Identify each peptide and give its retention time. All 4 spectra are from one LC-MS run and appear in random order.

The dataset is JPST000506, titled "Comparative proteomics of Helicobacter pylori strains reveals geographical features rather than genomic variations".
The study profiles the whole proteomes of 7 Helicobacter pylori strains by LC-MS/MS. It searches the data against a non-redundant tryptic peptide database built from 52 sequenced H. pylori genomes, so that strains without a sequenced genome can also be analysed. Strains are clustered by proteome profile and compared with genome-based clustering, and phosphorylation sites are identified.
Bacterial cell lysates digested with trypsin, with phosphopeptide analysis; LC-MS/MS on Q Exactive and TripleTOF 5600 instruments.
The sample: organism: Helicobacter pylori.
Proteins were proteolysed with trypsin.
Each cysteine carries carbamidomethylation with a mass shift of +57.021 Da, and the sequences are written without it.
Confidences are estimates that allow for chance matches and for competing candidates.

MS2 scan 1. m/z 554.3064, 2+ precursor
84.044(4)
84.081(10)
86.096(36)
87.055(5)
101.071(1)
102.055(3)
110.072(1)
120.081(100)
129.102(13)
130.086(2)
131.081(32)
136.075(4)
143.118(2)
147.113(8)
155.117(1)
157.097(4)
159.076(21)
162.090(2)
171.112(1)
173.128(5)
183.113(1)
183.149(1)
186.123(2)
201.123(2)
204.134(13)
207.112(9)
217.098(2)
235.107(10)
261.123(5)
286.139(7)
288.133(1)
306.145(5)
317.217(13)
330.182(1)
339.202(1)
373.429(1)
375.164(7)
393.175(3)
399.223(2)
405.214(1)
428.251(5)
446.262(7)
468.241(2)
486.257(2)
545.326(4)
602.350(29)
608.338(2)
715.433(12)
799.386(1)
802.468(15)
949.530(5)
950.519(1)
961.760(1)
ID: SAFSIGVELGK (near certain)
What each peak is:
147.113: y1 +K
204.134: y2 +G
317.217: y3 +L
446.262: y4 +E
545.326: y5 +V
602.350: y6 +G
715.433: y7 +I
802.468: y8 +S
949.530: y9 +F
159.076: b2 +SA
306.145: b3 +F
393.175: b4 +S
129.102: y1-H2O
130.086: y1-NH3
186.123: y2-H2O
428.251: y4-H2O
288.133: b3-H2O
375.164: b4-H2O
131.081: a2
143.118: IG-CO internal
157.097: GV internal
171.112: IG internal
173.128: SI-CO internal
183.113: SI-H2O internal
201.123: SI internal
207.112: FS-CO internal
217.098: FS-H2O internal
235.107: FS internal
286.139: GVE internal
399.223: IGVE internal
405.214: FSIG internal
84.044: imm. E-H2O
84.081: imm. K-NH3
86.096: imm. L/I
102.055: imm. E
120.081: imm. F
950.519: y9 M+1
Eluted at 81.6 min

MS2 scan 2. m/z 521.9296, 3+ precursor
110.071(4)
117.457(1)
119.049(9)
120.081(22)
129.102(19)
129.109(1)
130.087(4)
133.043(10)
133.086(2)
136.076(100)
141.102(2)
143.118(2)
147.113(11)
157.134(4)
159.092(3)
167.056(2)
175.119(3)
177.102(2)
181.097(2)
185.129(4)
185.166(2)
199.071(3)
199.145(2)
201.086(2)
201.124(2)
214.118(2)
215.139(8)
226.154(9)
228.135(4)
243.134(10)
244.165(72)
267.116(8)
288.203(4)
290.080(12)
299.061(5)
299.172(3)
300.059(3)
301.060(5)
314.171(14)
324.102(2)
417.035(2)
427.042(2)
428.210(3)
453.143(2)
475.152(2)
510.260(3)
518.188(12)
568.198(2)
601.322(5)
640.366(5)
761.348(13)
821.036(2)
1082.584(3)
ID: LEALNVYCEIDPK (near certain)
What each peak is:
147.113: y1 +K
244.165: y2 +P
601.322: y5 +EID
761.348: y6 +C
243.134: b2 +LE
314.171: b3 +A
640.366: b6 +LNV
129.102: y1-H2O
130.087: y1-NH3
226.154: y2-H2O
215.139: a2
157.134: AL-CO internal
185.129: AL internal
201.086: EA internal
214.118: NV internal
228.135: LN internal
290.080: CE internal
299.172: ALN internal
324.102: YC internal
428.210: EALN internal
453.143: YCE internal
518.188: CEID internal
133.043: imm. C(cam)
136.076: imm. Y
Eluted at 104.3 min

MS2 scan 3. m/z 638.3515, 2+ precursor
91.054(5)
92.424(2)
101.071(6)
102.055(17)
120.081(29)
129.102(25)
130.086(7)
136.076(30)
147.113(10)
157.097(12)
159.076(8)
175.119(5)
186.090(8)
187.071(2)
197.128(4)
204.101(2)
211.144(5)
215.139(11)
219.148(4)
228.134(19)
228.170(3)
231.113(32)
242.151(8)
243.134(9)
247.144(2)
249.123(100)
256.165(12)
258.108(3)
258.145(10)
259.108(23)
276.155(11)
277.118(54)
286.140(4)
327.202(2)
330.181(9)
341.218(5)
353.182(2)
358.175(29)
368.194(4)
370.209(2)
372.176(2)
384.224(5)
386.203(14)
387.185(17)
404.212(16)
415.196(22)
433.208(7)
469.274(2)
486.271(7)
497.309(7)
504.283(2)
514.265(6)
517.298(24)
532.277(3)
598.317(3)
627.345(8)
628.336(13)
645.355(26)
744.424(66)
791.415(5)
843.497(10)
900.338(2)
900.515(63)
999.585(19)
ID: EFVGVVQIQEK (near certain)
What each peak is:
147.113: y1 +K
276.155: y2 +E
404.212: y3 +Q
517.298: y4 +I
645.355: y5 +Q
744.424: y6 +V
843.497: y7 +V
900.515: y8 +G
999.585: y9 +V
277.118: b2 +EF
433.208: b4 +VG
532.277: b5 +V
129.102: y1-H2O
130.086: y1-NH3
258.145: y2-H2O
386.203: y3-H2O
387.185: y3-NH3
627.345: y5-H2O
628.336: y5-NH3
259.108: b2-H2O
358.175: b3-H2O
415.196: b4-H2O
514.265: b5-H2O
102.055: a1
249.123: a2
504.283: a5
157.097: VG internal
219.148: FV-CO internal
228.134: VQ internal
242.151: QI internal
247.144: FV internal
256.165: VGV internal
258.108: QE internal
327.202: VVQ internal
341.218: VQI internal
370.209: QIQ internal
384.224: GVVQ internal
469.274: VQIQ internal
101.071: imm. Q
120.081: imm. F
Eluted at 39.3 min

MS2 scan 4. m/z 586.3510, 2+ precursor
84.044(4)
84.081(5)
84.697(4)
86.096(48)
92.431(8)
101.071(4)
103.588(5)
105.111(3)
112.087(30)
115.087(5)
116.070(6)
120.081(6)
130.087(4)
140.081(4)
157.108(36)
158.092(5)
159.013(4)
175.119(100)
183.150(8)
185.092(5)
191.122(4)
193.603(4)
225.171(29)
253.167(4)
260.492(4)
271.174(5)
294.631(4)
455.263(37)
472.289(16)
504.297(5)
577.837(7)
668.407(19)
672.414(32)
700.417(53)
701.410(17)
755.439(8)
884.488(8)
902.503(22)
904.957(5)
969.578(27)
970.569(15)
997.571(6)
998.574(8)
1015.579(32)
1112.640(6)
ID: RLFSPVPSLR (near certain)
What each peak is:
175.119: y1 +R
472.289: y4 +PSL
668.407: y6 +PV
755.439: y7 +S
902.503: y8 +F
1015.579: y9 +L
504.297: b4
700.417: b6 +PV
884.488: b8 +PS
997.571: b9 +L
157.108: y1-H2O
158.092: y1-NH3
271.174: y2-NH3
455.263: y4-NH3
998.574: y9-NH3
253.167: b2-NH3
672.414: a6
969.578: a9
577.837: p-NH3++
185.092: SP internal
86.096: imm. L/I
112.087: imm. R-NH3
120.081: imm. F
701.410: b6 M+1
970.569: a9 M+1
Eluted at 28.9 min